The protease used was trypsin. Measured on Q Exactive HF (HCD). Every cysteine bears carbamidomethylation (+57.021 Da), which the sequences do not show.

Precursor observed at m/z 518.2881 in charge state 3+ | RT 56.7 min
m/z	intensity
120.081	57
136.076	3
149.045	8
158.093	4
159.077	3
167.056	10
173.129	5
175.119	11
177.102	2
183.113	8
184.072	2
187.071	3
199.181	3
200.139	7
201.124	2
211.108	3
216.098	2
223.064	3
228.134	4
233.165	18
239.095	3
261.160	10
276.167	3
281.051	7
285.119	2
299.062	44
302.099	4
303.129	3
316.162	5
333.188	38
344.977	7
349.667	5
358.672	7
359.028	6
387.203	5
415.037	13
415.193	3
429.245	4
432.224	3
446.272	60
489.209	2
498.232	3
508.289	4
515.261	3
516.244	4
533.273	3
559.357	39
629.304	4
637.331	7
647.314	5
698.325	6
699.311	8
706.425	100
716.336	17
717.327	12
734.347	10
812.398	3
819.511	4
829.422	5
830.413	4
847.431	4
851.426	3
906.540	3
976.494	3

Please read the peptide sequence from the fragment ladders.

Precursor neutral mass is 1551.842 Da (m/z 518.2881, charge state 3+).

y ions, from the C-terminus, starting at water plus a proton (19.018):
y1 175.119: +156.101 = R
y2 276.167: +101.048 = T
y3 333.188: +57.021 = G
y4 446.272: +113.084 = L/I
y5 559.357: +113.085 = L/I
y6 706.425: +147.068 = F
y7 819.511: +113.086 = L/I
y8 906.540: +87.029 = S
The gap from the last y ion to the whole peptide (MH+) is 646.31, which corresponds to residues left unassigned

Series: b; read from: N-terminus; start: a proton (1.007):
b2 228.134: +227.127 = a gap (could be A + R, or L/I + N, or Q + V, in either order)
b4 432.224: +204.090 = a gap (could be F + G, in either order)
b5 533.273: +101.049 = T
b6 647.314: +114.041 = N
b7 734.347: +87.033 = S
b8 847.431: +113.084 = L/I

What the steps support is [227.127 Da][204.090 Da]TNSLFLLGTR; they leave the rest open. L is written for L/I.

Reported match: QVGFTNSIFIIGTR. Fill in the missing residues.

227.127 = QV (calculated 227.127)
204.090 = GF (calculated 204.090)
Peptide mass: 1551.841 Da (calculated).

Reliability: 99%
Peak identities: y1+ (175.119), y2+ (276.167), y3+ (333.188), y4+ (446.272), y5+ (559.357), y6+ (706.425), y7+ (819.511), y8+ (906.540), b2+ (228.134), b4+ (432.224), b5+ (533.273), b6+ (647.314), b7+ (734.347), b8+ (847.431), y1-NH3+ (158.093), y3-NH3+ (316.162), y4-NH3+ (429.245), b2-NH3+ (211.108), b4-NH3+ (415.193), b5-H2O+ (515.261), b5-NH3+ (516.244), b6-H2O+ (629.304), b7-H2O+ (716.336), b7-NH3+ (717.327), b8-H2O+ (829.422), b9-H2O+ (976.494), a2+ (200.139), int. GT (159.077), int. SI-CO (173.129), int. SI-H2O (183.113), int. SI (201.124), int. TN (216.098), int. IF-CO (233.165), int. IF (261.160), int. TNS-H2O (285.119), int. TNS (303.129), Imm-F (120.081)